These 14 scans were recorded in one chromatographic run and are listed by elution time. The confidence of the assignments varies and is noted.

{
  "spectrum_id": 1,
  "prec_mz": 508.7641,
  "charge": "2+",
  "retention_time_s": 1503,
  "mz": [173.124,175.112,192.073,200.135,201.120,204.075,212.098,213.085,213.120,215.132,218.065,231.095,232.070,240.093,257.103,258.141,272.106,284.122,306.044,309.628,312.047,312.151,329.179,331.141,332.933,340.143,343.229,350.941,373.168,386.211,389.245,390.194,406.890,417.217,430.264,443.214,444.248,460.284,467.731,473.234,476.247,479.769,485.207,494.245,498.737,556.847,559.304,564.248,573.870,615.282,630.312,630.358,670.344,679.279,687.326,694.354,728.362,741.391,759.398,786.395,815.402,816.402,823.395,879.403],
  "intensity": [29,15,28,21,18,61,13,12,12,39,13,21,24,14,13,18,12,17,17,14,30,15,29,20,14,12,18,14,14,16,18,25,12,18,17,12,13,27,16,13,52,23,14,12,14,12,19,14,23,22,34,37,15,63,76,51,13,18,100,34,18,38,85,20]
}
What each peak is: {"343.229": "y3+", "430.264": "y4+", "559.304": "y5+", "816.402": "y7+", "201.120": "b2+", "670.344": "y6-NH3+", "312.151": "b3-H2O+", "173.124": "a2+"}
Possible identities:
  VTEQESKPV [likely]
Precursor neutral mass: 1015.514 Da

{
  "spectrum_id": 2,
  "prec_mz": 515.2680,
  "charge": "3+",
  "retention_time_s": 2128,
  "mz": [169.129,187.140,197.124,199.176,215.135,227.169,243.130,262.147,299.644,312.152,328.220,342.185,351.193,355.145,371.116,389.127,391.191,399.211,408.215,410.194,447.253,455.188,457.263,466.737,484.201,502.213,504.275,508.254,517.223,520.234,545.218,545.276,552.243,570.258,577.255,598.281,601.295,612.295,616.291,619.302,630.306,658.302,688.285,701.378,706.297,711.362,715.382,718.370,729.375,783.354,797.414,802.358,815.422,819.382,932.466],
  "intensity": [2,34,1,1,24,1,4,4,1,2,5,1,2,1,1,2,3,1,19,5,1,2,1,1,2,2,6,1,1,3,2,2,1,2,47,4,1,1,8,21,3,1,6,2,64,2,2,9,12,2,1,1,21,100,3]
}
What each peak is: {"447.253": "y5+", "504.275": "y6+", "619.302": "y7+", "718.370": "y8+", "815.422": "y9+", "408.215": "y9++", "616.291": "b6+", "729.375": "b7+", "797.414": "y9-H2O+", "399.211": "y9-H2O++", "598.281": "b6-H2O+", "299.644": "b6-H2O++", "711.362": "b7-H2O+", "701.378": "a7+", "312.152": "int(PVD)", "389.127": "int(N[Deamidated]GDT)"}
Possible identities:
  VKN[Deamidated]GDTLPVDGGGSVK [likely]
Precursor neutral mass: 1542.782 Da

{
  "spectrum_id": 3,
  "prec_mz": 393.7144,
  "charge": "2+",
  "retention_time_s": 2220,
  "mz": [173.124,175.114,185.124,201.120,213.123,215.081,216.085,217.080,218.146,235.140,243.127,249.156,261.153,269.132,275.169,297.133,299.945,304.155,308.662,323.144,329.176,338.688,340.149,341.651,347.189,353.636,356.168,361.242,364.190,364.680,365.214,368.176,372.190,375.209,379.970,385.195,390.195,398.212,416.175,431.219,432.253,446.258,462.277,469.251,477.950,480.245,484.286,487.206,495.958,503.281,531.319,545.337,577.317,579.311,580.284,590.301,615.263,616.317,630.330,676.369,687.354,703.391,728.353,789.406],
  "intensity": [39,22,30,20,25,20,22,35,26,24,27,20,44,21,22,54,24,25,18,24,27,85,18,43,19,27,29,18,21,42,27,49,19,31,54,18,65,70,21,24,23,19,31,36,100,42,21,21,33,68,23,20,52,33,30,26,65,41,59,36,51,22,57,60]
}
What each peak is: {"261.153": "y2+", "398.212": "y3+", "469.251": "y4+", "616.317": "y5+", "308.662": "y5++", "687.354": "y6+"}
Possible identities:
  VAFAHNK [very likely]
Monoisotopic mass: 785.4184 Da
Precursor error: -5.3 ppm
Matched intensity: 12%
Protein: Internal virion protein (gp37, A9J7C5)
Precursor neutral mass: 785.414 Da

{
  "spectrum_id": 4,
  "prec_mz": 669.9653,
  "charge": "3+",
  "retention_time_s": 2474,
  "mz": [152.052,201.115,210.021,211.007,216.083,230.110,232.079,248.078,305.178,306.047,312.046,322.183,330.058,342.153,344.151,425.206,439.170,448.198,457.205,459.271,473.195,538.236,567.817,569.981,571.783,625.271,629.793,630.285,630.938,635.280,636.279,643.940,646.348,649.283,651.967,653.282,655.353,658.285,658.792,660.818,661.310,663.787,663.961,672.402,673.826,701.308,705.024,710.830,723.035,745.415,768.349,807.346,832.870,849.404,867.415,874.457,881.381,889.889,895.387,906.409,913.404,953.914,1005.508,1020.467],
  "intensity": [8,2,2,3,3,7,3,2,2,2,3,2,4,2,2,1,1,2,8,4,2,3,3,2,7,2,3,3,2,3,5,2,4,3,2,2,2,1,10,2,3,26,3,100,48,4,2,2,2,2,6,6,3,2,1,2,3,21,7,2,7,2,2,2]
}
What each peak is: {"305.178": "y3+", "710.830": "y12++", "768.349": "y13++", "832.870": "y14++", "889.889": "y15++", "953.914": "y16++", "636.279": "y16+++", "230.110": "b2+", "344.151": "b3+", "473.195": "b4+", "881.381": "y15-NH3++", "663.961": "precursor-H2O+++"}
Possible identities:
  TQNEN[Deamidated]YTEEHLEVDTGK [toss-up]
Precursor neutral mass: 2006.874 Da

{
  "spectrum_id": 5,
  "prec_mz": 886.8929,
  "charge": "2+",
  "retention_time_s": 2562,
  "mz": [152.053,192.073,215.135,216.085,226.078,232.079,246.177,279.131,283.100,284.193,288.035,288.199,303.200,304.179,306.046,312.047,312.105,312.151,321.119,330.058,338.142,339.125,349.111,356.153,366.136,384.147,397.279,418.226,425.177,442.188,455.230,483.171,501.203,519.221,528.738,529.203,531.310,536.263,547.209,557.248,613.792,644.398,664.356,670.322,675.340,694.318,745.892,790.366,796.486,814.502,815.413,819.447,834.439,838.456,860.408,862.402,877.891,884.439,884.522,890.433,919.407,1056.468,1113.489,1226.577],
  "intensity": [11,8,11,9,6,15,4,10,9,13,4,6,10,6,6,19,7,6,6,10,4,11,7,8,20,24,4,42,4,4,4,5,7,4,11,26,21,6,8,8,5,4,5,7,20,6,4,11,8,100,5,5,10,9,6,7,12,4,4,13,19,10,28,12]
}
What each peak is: {"288.199": "y2+", "675.340": "y6+", "790.366": "y7+", "919.407": "y8+", "1056.468": "y9+", "528.738": "y9++", "1113.489": "y10+", "557.248": "y10++", "1226.577": "y11+", "613.792": "y11++", "226.078": "b2+", "283.100": "b3+", "384.147": "b4+", "547.209": "b5+", "366.136": "b4-H2O+", "529.203": "b5-H2O+", "356.153": "a4+", "519.221": "a5+", "877.891": "precursor-H2O++"}
Possible identities:
  QD[Dehydrated]GTYLGHEDGSNEIR [likely]
  QDGT[Dehydrated]YLGHEDGSNEIR [long shot]
Protein: Tail fibre protein (gp41, A9J7D2)
Precursor neutral mass: 1771.771 Da

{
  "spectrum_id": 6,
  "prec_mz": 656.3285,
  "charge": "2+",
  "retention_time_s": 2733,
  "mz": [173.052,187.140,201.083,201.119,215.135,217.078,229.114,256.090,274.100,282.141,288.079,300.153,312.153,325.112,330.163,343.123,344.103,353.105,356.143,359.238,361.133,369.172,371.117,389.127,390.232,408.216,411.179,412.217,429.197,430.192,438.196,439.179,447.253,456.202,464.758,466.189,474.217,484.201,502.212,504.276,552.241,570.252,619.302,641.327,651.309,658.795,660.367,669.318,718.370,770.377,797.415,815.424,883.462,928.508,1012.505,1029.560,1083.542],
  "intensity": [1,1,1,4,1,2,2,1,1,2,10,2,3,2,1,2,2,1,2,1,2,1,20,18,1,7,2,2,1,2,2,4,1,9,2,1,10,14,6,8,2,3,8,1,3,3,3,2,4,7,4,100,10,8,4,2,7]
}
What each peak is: {"359.238": "y3+", "770.377": "y7+", "883.462": "y8+", "1012.505": "y9+", "1083.542": "y10+", "229.114": "b2+", "300.153": "b3+", "429.197": "b4+", "282.141": "b3-H2O+"}
Possible identities:
  EVAELD[Dehydrated]GQELAR [long shot]
Precursor neutral mass: 1310.642 Da

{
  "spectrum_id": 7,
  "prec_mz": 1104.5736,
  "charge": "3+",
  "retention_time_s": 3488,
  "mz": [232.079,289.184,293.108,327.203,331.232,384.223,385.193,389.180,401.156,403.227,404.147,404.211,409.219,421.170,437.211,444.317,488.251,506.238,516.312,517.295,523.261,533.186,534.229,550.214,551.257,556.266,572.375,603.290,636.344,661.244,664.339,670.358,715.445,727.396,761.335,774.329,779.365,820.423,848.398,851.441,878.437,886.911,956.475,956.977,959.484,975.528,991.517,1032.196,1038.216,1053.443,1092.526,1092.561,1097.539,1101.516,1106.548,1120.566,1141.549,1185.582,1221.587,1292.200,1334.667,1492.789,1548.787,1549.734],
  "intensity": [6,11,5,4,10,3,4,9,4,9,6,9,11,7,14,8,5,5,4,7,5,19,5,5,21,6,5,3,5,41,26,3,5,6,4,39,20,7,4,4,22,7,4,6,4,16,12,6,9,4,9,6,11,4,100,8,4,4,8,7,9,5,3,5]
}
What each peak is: {"715.445": "y6+", "727.396": "y13++", "975.528": "y19++", "1292.200": "y25++", "1492.789": "y30++", "327.203": "b3+", "384.223": "b4+", "556.266": "b6+"}
Possible identities:
  VVQGGDTASSAFLKPGTAGIHSTQGLDTLVQVR at M+1 [toss-up]
Precursor neutral mass: 3310.699 Da (M+1 peak)

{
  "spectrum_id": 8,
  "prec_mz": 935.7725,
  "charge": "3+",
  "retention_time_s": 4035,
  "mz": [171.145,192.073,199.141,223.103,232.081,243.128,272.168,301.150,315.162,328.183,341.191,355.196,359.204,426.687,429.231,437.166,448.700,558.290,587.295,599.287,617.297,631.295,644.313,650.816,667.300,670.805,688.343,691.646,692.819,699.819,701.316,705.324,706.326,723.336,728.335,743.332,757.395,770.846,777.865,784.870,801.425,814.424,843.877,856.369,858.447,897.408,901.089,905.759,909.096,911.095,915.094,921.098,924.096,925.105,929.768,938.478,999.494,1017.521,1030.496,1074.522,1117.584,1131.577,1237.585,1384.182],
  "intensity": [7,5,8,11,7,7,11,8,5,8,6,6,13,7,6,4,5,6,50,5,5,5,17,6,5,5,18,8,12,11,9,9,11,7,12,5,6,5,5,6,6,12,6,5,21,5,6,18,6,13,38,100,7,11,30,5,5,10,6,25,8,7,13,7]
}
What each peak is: {"272.168": "y2+", "359.204": "y3+", "587.295": "y5+", "688.343": "y6+", "801.425": "y7+", "858.447": "y8+", "1074.522": "y10+", "1237.585": "y11+", "199.141": "b2+", "328.183": "b3+", "429.231": "b4+", "699.819": "b12++", "784.870": "b14++", "341.191": "y3-H2O+", "558.290": "b5-H2O+", "929.768": "precursor-H2O+++", "437.166": "int(YSEG)"}
Possible identities:
  VVETFIDRDLGDAVYSEGLTPMSPR with a calcium ion in place of two protons (+37.947 Da); the site is not settled [very likely]
Protein: Major capsid protein (gp32, A9J7B7)
Precursor neutral mass: 2804.296 Da

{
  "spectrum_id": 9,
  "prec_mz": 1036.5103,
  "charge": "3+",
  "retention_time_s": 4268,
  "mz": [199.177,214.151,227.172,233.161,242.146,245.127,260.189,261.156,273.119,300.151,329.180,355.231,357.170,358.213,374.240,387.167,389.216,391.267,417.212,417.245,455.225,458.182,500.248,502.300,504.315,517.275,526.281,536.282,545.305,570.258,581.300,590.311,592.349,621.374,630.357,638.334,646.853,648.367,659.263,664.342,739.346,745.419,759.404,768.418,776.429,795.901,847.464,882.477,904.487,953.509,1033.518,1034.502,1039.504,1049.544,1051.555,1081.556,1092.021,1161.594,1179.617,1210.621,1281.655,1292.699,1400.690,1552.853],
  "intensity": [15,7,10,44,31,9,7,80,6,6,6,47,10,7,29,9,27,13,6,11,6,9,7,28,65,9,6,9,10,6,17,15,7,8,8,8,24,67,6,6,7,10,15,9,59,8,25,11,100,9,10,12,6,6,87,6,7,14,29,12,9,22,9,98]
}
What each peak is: {"417.245": "y4+", "545.305": "y5+", "745.419": "y7+", "882.477": "y8+", "953.509": "y9+", "1081.556": "y10+", "1210.621": "y11+", "1281.655": "y12+", "1034.502": "y18++", "1092.021": "y19++", "227.172": "b2+", "355.231": "b3+", "329.180": "y3-NH3+", "199.177": "a2+"}
Possible identities:
  LIQIDDNLDNQMWNLAEQAHSIQAQAK [very likely]
Monoisotopic mass: 3106.5142 Da
Precursor error: -1.6 ppm
Matched intensity: 14%
Protein: Internal virion protein (gp35, A9J7C2)
Precursor neutral mass: 3106.509 Da

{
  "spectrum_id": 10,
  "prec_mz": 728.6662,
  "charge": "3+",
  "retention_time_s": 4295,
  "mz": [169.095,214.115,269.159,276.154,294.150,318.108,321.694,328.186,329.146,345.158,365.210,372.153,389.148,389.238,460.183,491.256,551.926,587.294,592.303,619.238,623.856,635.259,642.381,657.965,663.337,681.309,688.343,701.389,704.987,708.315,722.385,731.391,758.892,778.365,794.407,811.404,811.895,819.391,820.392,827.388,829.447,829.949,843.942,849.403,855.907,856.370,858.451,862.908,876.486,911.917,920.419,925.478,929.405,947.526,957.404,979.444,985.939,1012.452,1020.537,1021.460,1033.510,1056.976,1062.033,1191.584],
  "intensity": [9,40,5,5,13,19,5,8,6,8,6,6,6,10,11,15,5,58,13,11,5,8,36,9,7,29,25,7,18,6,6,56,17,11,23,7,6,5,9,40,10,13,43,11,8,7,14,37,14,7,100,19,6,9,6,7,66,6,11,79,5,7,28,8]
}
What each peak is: {"276.154": "y2+", "389.238": "y3+", "642.381": "y6+", "321.694": "y6++", "365.210": "y7++", "876.486": "y8+", "1191.584": "y11+", "827.388": "y15++", "862.908": "y16++", "920.419": "y17++", "985.939": "y18++", "1021.460": "y19++", "681.309": "y19+++", "1056.976": "y20++", "704.987": "y20+++", "214.115": "b3+", "345.158": "b4+", "460.183": "b5+", "587.294": "y11-H2O++", "1012.452": "y19-H2O++", "169.095": "int(AP)", "318.108": "int(AMD)", "389.148": "int(AAMD)"}
Possible identities:
  AAAMDAPVDLEDAFSPGVLEK, carrying a potassium ion in place of a proton (+37.956 Da) at an undetermined site [very likely]
Protein: Major capsid protein (gp32, A9J7B7)
Precursor neutral mass: 2182.977 Da

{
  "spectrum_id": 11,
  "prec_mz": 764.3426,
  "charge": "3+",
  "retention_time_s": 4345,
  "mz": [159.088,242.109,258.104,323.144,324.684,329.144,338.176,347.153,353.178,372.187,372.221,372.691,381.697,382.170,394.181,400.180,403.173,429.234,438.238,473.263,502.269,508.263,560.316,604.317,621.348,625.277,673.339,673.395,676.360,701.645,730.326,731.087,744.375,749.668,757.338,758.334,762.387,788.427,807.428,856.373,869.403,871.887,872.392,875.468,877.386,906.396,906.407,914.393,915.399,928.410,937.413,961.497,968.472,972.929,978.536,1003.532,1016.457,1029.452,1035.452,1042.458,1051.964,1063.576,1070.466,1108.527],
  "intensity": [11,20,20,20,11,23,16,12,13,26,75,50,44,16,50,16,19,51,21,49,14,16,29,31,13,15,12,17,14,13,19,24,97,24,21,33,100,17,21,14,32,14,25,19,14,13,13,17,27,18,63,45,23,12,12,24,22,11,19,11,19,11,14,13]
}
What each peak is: {"508.263": "y3+", "621.348": "y4+", "807.428": "y5+", "937.413": "y17++", "972.929": "y18++", "1016.457": "y19++", "1051.964": "y20++", "701.645": "y20+++", "347.153": "b4+", "604.317": "y4-NH3+", "928.410": "y17-H2O++", "242.109": "b3-H2O+", "329.144": "b4-H2O+", "400.180": "b5-H2O+", "758.334": "precursor-H2O+++", "159.088": "immonium W"}
Possible identities:
  TSASAPGGGTTSGLDGEWLFWR and a potassium ion in place of a proton (+37.956 Da), position not fixed by the fragments [toss-up]
Precursor neutral mass: 2290.006 Da

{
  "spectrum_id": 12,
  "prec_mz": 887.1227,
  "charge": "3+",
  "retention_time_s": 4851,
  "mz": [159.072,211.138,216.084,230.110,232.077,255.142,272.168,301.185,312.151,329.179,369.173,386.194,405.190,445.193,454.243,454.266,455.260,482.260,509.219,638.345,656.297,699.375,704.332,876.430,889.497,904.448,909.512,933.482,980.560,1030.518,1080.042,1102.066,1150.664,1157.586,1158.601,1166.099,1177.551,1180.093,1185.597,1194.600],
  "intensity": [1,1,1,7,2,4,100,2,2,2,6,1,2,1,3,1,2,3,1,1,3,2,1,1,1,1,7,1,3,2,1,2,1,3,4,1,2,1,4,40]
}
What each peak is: nothing assigned
Possible identities: none found
Precursor neutral mass: 2658.346 Da

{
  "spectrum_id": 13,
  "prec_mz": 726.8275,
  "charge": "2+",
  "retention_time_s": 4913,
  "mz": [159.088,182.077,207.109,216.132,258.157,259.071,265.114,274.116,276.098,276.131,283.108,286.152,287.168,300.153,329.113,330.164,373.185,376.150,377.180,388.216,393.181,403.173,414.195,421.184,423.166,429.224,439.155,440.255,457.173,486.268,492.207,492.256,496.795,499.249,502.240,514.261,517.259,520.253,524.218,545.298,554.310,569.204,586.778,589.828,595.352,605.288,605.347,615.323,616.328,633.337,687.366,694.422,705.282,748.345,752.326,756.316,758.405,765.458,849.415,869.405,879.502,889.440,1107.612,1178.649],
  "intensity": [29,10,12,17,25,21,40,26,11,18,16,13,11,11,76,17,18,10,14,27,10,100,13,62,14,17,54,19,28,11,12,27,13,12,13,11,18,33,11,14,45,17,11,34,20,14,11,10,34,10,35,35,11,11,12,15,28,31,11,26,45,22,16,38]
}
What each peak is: {"182.077": "y1+", "329.113": "y2+", "457.173": "y3+", "705.282": "y5+", "421.184": "b3+", "520.253": "b4+", "633.337": "b5+", "849.415": "b7+", "265.114": "y2-CH4SO+", "756.316": "y6-CH4SO+", "869.405": "y7-CH4SO+", "403.173": "b3-H2O+", "502.240": "b4-H2O+", "615.323": "b5-H2O+", "207.109": "a2+", "492.256": "a4+", "330.164": "int(LDT)", "373.185": "int(SWV)", "377.180": "int(TFQ)", "423.166": "int(FQM[Oxidation])", "486.268": "int(SWVL)", "492.207": "int(DTFQ)", "514.261": "int(WVLD)", "524.218": "int(TFQM[Oxidation])", "159.088": "immonium W"}
Possible identities:
  FSWVLDTFQM[Oxidation]Y [near certain]
Monoisotopic mass: 1451.6431 Da
Precursor error: -1.9 ppm
Matched intensity: 42%
Protein: Major capsid protein (gp32, A9J7B7)
Precursor neutral mass: 1451.640 Da

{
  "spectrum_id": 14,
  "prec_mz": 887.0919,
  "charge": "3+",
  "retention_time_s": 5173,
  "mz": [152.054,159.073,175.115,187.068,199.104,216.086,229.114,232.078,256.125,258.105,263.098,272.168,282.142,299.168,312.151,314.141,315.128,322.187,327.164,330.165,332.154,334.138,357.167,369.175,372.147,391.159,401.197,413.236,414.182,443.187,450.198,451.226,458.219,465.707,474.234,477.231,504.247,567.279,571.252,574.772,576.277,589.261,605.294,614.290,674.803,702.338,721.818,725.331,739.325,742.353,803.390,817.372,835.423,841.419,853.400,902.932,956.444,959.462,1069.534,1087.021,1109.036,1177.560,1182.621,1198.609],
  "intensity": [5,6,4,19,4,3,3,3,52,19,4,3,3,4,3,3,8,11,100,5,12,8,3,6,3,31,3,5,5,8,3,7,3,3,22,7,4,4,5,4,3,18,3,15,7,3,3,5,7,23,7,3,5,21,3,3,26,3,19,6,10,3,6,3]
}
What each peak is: {"322.187": "y2+", "451.226": "y3+", "614.290": "y4+", "742.353": "y5+", "841.419": "y6+", "956.444": "y7+", "1069.534": "y8+", "1182.621": "y9+", "853.400": "y14++", "902.932": "y15++", "959.462": "y16++", "1109.036": "y19++", "187.068": "b2+", "258.105": "b3+", "315.128": "b4+", "443.187": "b5+", "725.331": "y5-NH3+", "159.073": "a2+", "327.164": "int(QPT)", "413.236": "int(PTTL)"}
Possible identities:
  DAAGQPTTLVVAADEILDVQYEFR plus a potassium ion in place of a proton (+37.956 Da), site not determined [very likely]
Protein: Tail fibre protein (gp40, A9J7D0)
Precursor neutral mass: 2658.254 Da

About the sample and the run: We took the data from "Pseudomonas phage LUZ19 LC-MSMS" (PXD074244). The sample under study is from Pseudomonas phage LUZ19. Proteomic characterisation of purified virions of the lytic Pseudomonas aeruginosa phage LUZ19, done alongside cryo-electron microscopy of the virion structure and cryo-electron tomography of its attachment to host cells. A single sample was analysed to identify the virion proteins. Proteolysis: trypsin. The instrument used was impact II.